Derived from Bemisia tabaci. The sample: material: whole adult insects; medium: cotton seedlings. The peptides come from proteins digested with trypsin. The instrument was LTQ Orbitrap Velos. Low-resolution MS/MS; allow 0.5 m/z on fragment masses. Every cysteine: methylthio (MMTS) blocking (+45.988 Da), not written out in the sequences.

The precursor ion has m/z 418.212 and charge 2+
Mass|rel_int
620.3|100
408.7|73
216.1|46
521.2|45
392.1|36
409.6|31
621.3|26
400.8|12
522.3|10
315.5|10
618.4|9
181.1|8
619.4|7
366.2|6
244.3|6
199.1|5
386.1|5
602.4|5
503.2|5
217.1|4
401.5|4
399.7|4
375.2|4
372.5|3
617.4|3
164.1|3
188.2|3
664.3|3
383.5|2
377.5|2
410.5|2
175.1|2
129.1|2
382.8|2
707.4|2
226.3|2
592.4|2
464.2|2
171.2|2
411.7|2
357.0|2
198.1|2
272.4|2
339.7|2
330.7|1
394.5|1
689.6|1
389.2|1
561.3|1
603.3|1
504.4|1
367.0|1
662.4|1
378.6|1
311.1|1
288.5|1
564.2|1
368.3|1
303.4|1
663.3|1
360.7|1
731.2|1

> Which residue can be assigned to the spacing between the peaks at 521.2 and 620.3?
A residue mass of 99.1, that of valine (V), matches the observed gap of 99.1.

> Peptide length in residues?
Residue count: 7.

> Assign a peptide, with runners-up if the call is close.
SQVCKPK (0.99)

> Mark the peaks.
y2+ +PK	244.3
y4+ +CK	521.2
y5+ +V	620.3
b2+ +SQ	216.1
b3+ +V	315.5
y1-H2O+	129.1
y5-H2O+	602.4
b2-NH3+	199.1
a2+	188.2
parent-H2O++	408.7
y4+ isotope	522.3
y5+ isotope	621.3